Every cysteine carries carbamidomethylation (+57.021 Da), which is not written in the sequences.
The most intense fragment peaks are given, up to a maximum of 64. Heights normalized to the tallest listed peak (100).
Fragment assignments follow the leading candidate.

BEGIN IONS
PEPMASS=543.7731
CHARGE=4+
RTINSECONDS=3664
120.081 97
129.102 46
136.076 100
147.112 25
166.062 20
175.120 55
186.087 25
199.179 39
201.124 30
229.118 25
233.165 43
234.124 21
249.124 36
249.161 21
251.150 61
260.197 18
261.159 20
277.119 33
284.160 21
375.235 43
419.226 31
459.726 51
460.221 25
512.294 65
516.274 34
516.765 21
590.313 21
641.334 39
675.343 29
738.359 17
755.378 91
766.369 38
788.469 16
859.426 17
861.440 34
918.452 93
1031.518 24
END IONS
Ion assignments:
  120.081 imm. F
  136.076 imm. Y
  175.120 y1
  201.124 int(TV)
  229.118 int(EV)
  233.165 int(FL-CO)
  249.124 int(EF-CO)
  251.150 b2
  261.159 int(FL)
  277.119 int(EF)
  375.235 y3
  459.726 y7 2+
  512.294 y4
  516.274 y8 2+
  641.334 y5
  738.359 y6-NH3
  755.378 y6
  766.369 b6
  918.452 y7
  1031.518 y8
Proposed sequence: LHKEEEVEFLYNEHTVR (prob. 0.99)
Elemental formula: C97H146N26O31
Monoisotopic mass: 2171.0647 Da
Share of listed intensity explained: 70%
Cleavages seen: 9 of 16
Neutral mass: 2171.063 Da
Stretches of unproven order: L1-H2, K3-E6, V7-F9, T15-V16

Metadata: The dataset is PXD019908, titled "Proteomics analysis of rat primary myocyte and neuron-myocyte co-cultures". Sample origin: Rattus norvegicus. Protease for the digest: trypsin. Mass spectrometer: Q Exactive.